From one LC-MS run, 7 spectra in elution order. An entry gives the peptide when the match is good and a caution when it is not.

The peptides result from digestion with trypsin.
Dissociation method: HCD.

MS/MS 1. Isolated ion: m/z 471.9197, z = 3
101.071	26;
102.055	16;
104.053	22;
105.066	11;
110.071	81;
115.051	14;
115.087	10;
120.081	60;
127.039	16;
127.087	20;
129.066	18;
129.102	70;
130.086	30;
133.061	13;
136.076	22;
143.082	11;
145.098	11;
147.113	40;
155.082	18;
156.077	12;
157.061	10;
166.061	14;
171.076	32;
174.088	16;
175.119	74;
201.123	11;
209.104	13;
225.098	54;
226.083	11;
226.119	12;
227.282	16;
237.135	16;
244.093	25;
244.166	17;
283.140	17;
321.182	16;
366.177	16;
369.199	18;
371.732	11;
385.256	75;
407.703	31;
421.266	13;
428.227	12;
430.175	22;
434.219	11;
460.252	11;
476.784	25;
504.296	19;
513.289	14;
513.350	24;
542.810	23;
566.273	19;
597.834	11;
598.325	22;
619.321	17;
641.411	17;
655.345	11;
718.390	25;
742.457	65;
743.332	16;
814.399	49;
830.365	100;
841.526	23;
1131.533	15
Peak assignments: 101.071 [imm Q], 174.088 [a2], 175.119 [y1], 371.732 [y6++], 385.256 [y3], 421.266 [y7++], 476.784 [y8-NH3++], 513.350 [y4], 542.810 [y9++], 597.834 [y10-H2O++], 598.325 [y10-NH3++], 641.411 [y5], 742.457 [y6], 841.526 [y7]
Top hit: NSQDQVTQKPLR, probability 99%
Modifications: none
Cleavages seen: 7 of 11
Measured neutral mass: 1412.737 Da
Cleavage: one end was not made by the enzyme

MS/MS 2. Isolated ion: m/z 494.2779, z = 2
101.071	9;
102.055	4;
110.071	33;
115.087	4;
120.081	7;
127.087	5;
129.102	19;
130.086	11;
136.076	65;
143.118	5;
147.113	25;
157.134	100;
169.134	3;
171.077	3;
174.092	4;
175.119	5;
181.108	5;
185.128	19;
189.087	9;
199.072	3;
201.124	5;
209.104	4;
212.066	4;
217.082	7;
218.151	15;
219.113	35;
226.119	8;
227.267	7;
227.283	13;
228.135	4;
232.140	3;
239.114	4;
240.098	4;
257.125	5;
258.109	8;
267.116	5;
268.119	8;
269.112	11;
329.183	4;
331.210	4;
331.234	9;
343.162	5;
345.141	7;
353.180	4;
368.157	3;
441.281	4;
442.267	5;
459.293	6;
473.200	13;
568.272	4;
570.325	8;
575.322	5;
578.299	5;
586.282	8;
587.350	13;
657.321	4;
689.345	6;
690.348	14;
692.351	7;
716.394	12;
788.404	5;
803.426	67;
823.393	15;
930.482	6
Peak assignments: 101.071 [imm Q], 102.055 [imm E], 129.102 [y1-H2O], 130.086 [y1-NH3], 147.113 [y1], 157.134 [a2], 185.128 [b2], 189.087 [internal SE-CO], 199.072 [internal SE-H2O], 201.124 [y2-NH3], 217.082 [internal SE], 218.151 [y2], 240.098 [internal EQ-H2O], 257.125 [internal QQ], 258.109 [internal EQ], 331.234 [y3], 345.141 [internal SEQ], 441.281 [y4-H2O], 442.267 [y4-NH3], 459.293 [y4], 473.200 [internal SEQQ], 570.325 [y5-NH3], 587.350 [y5], 657.321 [b6], 716.394 [y6], 803.426 [y7]
Top hit: ALSEQQLAK, probability 99%
Modifications: none
Cleavages seen: 7 of 8
Measured neutral mass: 986.541 Da
Cleavage: one end was not made by the enzyme

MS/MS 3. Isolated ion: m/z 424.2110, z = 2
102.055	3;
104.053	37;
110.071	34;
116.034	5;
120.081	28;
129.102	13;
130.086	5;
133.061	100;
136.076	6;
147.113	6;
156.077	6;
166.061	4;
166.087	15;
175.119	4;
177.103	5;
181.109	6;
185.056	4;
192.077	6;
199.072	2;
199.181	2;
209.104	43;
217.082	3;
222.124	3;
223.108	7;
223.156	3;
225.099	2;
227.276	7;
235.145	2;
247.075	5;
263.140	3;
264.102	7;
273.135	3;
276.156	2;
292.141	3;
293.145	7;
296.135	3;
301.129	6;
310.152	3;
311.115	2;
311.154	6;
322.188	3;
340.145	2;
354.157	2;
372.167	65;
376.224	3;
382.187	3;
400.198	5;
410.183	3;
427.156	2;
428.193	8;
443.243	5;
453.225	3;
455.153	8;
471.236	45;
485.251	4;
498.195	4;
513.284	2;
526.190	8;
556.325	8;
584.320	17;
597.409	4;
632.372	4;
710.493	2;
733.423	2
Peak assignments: 104.053 [imm M], 110.071 [imm H], 116.034 [y1-NH3], 133.061 [y1], 136.076 [imm Y], 181.109 [a2], 209.104 [b2], 235.145 [internal YV-CO], 247.075 [y2-NH3], 263.140 [internal YV], 264.102 [y2], 273.135 [internal HY-CO], 301.129 [internal HY], 354.157 [b3-H2O], 372.167 [b3], 376.224 [internal YVL], 400.198 [internal HYV], 443.243 [a4], 453.225 [b4-H2O], 471.236 [b4], 513.284 [internal HYVL], 556.325 [a5], 584.320 [b5]
Top hit: AHYVLMN, probability 95%
Modifications: none
Cleavages seen: 5 of 6
Measured neutral mass: 846.407 Da
Cleavage: one end was not made by the enzyme

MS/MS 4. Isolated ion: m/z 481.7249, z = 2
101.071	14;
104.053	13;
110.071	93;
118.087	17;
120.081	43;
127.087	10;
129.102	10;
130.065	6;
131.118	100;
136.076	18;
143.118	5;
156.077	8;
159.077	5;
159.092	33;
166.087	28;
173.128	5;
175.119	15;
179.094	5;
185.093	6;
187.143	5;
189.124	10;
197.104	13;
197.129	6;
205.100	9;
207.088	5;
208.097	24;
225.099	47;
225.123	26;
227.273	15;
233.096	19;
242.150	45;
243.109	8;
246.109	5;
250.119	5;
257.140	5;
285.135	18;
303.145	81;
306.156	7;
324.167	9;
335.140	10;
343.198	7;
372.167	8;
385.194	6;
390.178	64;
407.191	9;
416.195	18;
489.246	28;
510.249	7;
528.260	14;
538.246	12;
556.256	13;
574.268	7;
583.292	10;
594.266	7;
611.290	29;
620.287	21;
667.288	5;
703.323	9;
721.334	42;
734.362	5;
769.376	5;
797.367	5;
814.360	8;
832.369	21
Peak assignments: 120.081 [imm F], 159.092 [imm W], 166.087 [y1], 385.194 [b3], 416.195 [y6-NH3++], 583.292 [a5], 594.266 [b5-NH3], 611.290 [b5], 734.362 [y5], 769.376 [a6], 797.367 [b6]
Top hit: NNRPEWF, probability 50%
Measured neutral mass: 961.435 Da

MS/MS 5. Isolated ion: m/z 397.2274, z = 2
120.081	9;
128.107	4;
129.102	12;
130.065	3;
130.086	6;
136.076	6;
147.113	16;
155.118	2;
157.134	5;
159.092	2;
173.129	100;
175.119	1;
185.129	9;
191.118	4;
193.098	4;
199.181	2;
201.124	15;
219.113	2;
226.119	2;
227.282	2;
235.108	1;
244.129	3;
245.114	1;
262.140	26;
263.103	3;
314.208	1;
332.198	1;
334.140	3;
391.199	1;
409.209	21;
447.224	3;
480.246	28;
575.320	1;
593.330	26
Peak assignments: 120.081 [imm F], 129.102 [y1-H2O], 130.086 [y1-NH3], 147.113 [y1], 157.134 [internal IA-CO], 173.129 [a2], 185.129 [internal IA], 191.118 [internal AF-CO], 201.124 [b2], 219.113 [internal AF], 235.108 [internal FD-CO], 244.129 [y2-H2O], 245.114 [y2-NH3], 262.140 [y2], 263.103 [internal FD], 314.208 [b3], 332.198 [internal IAF], 334.140 [internal AFD], 391.199 [y3-H2O], 409.209 [y3], 447.224 [internal IAFD], 480.246 [y4], 575.320 [y5-H2O], 593.330 [y5]
Top hit: SLIAFDK, probability 99%
Modifications: none
Cleavages seen: 5 of 6
Measured neutral mass: 792.440 Da
Cleavage: one end was not made by the enzyme

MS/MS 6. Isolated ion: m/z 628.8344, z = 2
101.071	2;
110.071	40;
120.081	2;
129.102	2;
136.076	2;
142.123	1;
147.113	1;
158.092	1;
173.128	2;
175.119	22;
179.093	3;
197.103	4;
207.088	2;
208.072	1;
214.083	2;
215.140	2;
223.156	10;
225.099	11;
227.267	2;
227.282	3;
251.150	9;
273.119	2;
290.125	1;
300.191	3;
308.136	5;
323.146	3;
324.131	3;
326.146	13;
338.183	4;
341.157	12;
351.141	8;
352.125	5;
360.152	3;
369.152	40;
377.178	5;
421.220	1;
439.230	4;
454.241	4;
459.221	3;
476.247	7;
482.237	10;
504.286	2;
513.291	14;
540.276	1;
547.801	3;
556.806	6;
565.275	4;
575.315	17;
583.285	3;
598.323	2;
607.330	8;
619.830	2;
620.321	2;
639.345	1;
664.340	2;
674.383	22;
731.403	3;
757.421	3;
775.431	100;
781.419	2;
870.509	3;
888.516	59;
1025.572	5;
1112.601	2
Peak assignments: 110.071 [imm H], 158.092 [y1-NH3], 175.119 [y1], 197.103 [internal SH-CO], 207.088 [internal SH-H2O], 214.083 [b2-H2O], 215.140 [internal IT], 223.156 [internal HI-CO], 225.099 [internal SH], 251.150 [internal HI], 273.119 [y2-NH3], 300.191 [internal TVV], 338.183 [internal SHI], 341.157 [a3], 351.141 [b3-H2O], 360.152 [y3-NH3], 369.152 [b3], 377.178 [y3], 439.230 [internal SHIT], 454.241 [a4], 459.221 [y4-NH3], 476.247 [y4], 482.237 [b4], 504.286 [y9-H2O++], 513.291 [y9++], 547.801 [y10-H2O++], 556.806 [y10++], 565.275 [b5-H2O], 575.315 [y5], 583.285 [b5], 619.830 [prec-H2O++], 620.321 [prec-NH3++], 664.340 [b6-H2O], 674.383 [y6], 757.421 [y7-H2O], 775.431 [y7], 781.419 [b7], 870.509 [y8-H2O], 888.516 [y8], 1025.572 [y9], 1112.601 [y10]
Top hit: (+43.01)-TSHITVVVSDR, probability 90%
Modifications: carbamylation on the N-terminus
Cleavages seen: 9 of 10
Measured neutral mass: 1255.654 Da

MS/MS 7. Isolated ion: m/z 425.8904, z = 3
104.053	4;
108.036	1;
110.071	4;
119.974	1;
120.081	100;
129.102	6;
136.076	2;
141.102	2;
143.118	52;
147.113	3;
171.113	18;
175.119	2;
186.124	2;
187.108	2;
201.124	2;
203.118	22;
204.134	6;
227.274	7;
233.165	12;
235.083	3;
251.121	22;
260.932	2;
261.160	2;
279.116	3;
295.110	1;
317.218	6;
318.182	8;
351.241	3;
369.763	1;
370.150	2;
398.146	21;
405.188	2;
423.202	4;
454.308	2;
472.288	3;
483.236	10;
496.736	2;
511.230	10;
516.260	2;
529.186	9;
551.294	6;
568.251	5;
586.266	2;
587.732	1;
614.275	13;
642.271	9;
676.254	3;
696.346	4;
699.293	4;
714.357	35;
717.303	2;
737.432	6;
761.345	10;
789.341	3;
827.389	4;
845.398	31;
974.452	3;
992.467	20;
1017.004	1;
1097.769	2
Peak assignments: 104.053 [imm M], 110.071 [imm H], 120.081 [imm F], 129.102 [y1-H2O], 136.076 [imm Y], 143.118 [a2], 147.113 [y1], 171.113 [b2], 186.124 [y2-H2O], 187.108 [y2-NH3], 204.134 [y2], 233.165 [internal LF-CO], 235.083 [internal D(-18.01)H], 251.121 [internal FM-CO], 261.160 [internal LF], 279.116 [internal FM], 295.110 [internal MY], 317.218 [y3], 318.182 [internal GLF], 398.146 [internal YD(-18.01)H], 405.188 [internal D(-18.01)HLG], 423.202 [y7++], 496.736 [y8++], 511.230 [internal YD(-18.01)HL], 529.186 [internal MYD(-18.01)H], 551.294 [y5], 696.346 [y6-H2O], 714.357 [y6], 827.389 [y7-H2O], 845.398 [y7], 974.452 [y8-H2O], 992.467 [y8]
Top hit: IGLFMYD(-18.01)HLGK, probability 85%
Modifications: dehydration on D7
Cleavages seen: 8 of 10
Measured neutral mass: 1274.649 Da